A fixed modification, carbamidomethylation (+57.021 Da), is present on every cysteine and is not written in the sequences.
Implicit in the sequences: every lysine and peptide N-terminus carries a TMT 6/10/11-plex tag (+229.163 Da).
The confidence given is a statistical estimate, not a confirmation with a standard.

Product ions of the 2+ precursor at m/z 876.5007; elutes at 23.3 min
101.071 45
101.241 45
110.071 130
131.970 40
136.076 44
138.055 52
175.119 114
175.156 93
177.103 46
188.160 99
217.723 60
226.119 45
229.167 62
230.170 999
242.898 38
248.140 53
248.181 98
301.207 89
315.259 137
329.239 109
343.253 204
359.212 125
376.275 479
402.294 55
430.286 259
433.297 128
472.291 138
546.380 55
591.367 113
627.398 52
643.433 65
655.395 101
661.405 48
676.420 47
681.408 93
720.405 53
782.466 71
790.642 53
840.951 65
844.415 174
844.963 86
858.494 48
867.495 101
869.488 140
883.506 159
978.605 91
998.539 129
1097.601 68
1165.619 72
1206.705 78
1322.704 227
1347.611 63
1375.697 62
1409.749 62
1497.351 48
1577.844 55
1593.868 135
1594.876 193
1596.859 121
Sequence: LSPQVDTTGTFK, probability 99%
Calculated mass: 1750.9871 Da | Precursor error: -0.1 ppm | Intensity explained: 50% | Bonds covered: 8 of 11 | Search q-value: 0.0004 | Observed mass: 1750.987 Da | Order not fixed by the main ion series: P3-Q4, G9-F11
Peak annotations: intact tag (230.170), y1 (376.275), b2 (430.286), y10 (1322.704), b1 (343.253), y6 (883.506), b6 (869.488), a1 (315.259), y7 (998.539), b4 (655.395), precursor-H2O^2 (867.495), y4 (681.408), y5 (782.466), y8 (1097.601), y11 (1409.749), a2 (402.294), a4 (627.398), immonium Q (101.071)
Probable second peptide in the scan: KLYDIDVAK (2+), giving y3 (546.380), y4 (661.405), b4 (978.605), b6 (1206.705)

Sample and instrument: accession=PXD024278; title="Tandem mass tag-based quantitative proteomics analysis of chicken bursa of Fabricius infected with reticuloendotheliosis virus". The sample comes from Gallus gallus. Sample conditions: strain: specific-pathogen-free chicken; material: bursa of Fabricius; fraction: 5. The proteins were cleaved with trypsin. Note that the data were acquired on Q Exactive Plus with HCD fragmentation.